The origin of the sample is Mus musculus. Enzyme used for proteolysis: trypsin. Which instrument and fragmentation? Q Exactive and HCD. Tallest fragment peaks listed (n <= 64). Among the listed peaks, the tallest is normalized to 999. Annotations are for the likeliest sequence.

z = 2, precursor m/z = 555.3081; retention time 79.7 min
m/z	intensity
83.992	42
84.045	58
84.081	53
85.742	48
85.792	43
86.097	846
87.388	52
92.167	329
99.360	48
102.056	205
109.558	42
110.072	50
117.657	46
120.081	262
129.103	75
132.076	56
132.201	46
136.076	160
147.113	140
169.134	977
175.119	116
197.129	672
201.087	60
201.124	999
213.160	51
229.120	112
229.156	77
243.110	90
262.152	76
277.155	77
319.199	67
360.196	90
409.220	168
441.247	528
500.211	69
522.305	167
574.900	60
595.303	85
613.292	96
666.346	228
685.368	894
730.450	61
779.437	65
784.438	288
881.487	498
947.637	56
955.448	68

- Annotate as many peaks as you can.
  175.119 y1; 262.152 y2; 409.220 y3; 522.305 y4; 685.368 y5; 784.438 y6; 881.487 y7; 441.247 y7^2; 229.120 b2; 201.124 a2; 169.134 int PV-CO; 197.129 int PV; 277.155 int YL; 360.196 int PVY; 86.097 L/I immonium; 120.081 F immonium; 136.076 Y immonium

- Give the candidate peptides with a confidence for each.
  - DIPVYLFSR (prob. 0.99)

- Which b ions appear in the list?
  b2.

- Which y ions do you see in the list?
  y1, y2, y3, y4, y5, y6 and y7.

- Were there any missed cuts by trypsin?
  None were missed.